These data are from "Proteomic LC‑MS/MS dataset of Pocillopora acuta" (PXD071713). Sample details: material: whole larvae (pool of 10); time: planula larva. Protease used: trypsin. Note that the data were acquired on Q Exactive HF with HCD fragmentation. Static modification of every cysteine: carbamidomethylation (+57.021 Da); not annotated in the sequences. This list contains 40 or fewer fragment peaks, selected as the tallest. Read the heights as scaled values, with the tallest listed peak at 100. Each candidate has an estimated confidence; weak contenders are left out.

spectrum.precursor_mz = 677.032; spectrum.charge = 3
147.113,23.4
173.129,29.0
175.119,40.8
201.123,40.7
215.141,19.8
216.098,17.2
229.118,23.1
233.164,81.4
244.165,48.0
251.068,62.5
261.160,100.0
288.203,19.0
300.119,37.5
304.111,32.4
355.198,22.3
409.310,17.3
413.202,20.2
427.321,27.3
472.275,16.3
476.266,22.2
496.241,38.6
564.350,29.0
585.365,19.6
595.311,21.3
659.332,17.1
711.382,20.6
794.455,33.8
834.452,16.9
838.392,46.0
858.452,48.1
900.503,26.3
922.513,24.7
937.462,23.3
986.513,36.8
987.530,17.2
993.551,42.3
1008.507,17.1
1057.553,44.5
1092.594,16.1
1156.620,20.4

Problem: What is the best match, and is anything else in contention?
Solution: FLVPSDLTVAQFM(+15.99)YIIR (firm)

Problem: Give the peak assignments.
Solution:
175.119 → y1
288.203 → y2
564.350 → y4
711.382 → y5
858.452 → y6
986.513 → y7
1057.553 → y8
1156.620 → y9
261.160 → b2
659.332 → b6
794.455 → y6-CH4SO
922.513 → y7-CH4SO
993.551 → y8-CH4SO
233.164 → a2
300.119 → int PSD
413.202 → int PSDL

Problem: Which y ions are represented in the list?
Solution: y1, y2, y4, y5, y6, y7, y8 and y9.

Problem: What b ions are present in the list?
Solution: b2 and b6.

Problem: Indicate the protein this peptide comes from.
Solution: Gamma-aminobutyric acid receptor-associated protein-like 2 (pdam_00017491, A0A3M6TGC8, Pocillopora damicornis), residues 49 to 65.

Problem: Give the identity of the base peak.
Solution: m/z 261.160 is assigned as b2, that is, the first 2 residues (FL), charge 1+.